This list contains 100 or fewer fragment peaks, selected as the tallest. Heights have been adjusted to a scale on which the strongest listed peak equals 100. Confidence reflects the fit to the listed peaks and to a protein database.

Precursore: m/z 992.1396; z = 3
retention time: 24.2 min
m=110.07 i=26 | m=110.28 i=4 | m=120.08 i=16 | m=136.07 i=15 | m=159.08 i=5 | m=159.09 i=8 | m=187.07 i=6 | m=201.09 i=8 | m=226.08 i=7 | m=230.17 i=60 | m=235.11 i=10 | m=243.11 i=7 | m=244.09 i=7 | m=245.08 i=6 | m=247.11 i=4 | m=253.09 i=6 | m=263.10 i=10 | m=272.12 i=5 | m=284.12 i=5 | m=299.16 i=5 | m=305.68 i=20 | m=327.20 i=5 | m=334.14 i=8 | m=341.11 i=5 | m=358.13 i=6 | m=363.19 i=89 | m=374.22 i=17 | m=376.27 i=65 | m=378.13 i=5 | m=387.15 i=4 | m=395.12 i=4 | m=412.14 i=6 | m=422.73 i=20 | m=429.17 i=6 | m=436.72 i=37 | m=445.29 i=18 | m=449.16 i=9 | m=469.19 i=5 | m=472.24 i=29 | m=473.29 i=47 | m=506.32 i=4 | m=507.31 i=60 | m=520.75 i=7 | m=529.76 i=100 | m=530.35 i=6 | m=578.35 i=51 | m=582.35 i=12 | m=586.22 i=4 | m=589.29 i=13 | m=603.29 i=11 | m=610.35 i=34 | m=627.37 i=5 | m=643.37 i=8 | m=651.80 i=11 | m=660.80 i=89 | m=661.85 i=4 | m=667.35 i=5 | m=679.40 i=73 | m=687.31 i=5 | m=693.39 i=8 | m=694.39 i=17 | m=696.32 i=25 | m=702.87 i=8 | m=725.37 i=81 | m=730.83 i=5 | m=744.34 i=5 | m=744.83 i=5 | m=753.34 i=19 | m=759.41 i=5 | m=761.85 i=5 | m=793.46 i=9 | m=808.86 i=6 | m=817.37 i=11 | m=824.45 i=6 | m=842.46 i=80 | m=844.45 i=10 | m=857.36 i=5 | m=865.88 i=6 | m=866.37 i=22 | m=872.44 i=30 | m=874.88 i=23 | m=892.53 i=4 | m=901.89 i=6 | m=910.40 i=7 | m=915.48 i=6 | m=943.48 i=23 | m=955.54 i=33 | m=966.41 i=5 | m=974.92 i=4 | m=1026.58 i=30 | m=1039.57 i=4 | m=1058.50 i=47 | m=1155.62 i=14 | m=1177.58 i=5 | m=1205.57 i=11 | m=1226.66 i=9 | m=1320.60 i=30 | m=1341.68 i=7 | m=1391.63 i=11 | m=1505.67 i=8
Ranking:
#1 [TMT6plex]-GSVHDFADFDANQDAEALYTAMK[TMT6plex] (confidence 0.99)
Molecular formula: C125[13C]8H198N30[15N]2O43S
Calculated mass: 2973.4220 Da
Explained intensity: 89%
Observed mass: 2973.397 Da
Residues whose order the peaks leave open: G1-S2
Assigned peaks: 376.27 = y1+, 507.31 = y2+, 578.35 = y3+, 679.40 = y4+, 842.46 = y5+, 955.54 = y6+, 1026.58 = y7+, 1155.62 = y8+, 1226.66 = y9+, 1341.68 = y10+, 374.22 = b2+, 473.29 = b3+, 610.35 = b4+, 305.68 = b4++, 725.37 = b5+, 363.19 = b5++, 872.44 = b6+, 436.72 = b6++, 943.48 = b7+, 472.24 = b7++, 1058.50 = b8+, 529.76 = b8++, 1205.57 = b9+, 603.29 = b9++, 1320.60 = b10+, 660.80 = b10++, 1391.63 = b11+, 696.32 = b11++, 1505.67 = b12+, 753.34 = b12++, 817.37 = b13++, 874.88 = b14++, 910.40 = b15++, 974.92 = b16++, 824.45 = y5-H2O+, 520.75 = b8-H2O++, 651.80 = b10-H2O++, 687.31 = b11-H2O++, 744.34 = b12-H2O++, 744.83 = b12-NH3++, 808.86 = b13-NH3++, 865.88 = b14-H2O++, 866.37 = b14-NH3++, 901.89 = b15-NH3++, 966.41 = b16-NH3++, 445.29 = a3+, 582.35 = a4+, 844.45 = a6+, 915.48 = a7+, 1177.58 = a9+, 159.08 = int AD-CO, 187.07 = int AD, 201.09 = int AE, 235.11 = int DF-CO, 243.11 = int NQ, 244.09 = int QD, 253.09 = int HD, 263.10 = int DF, 272.12 = int AEA, 334.14 = int DFA, 358.13 = int NQD, 378.13 = int DFD, 387.15 = int DAEA, 429.17 = int DANQ, 449.16 = int DFAD, 110.07 = immonium H, 120.08 = immonium F, 136.07 = immonium Y, 230.17 = intact tag

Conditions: The proteins underwent trypsin digestion. Fragmented using HCD.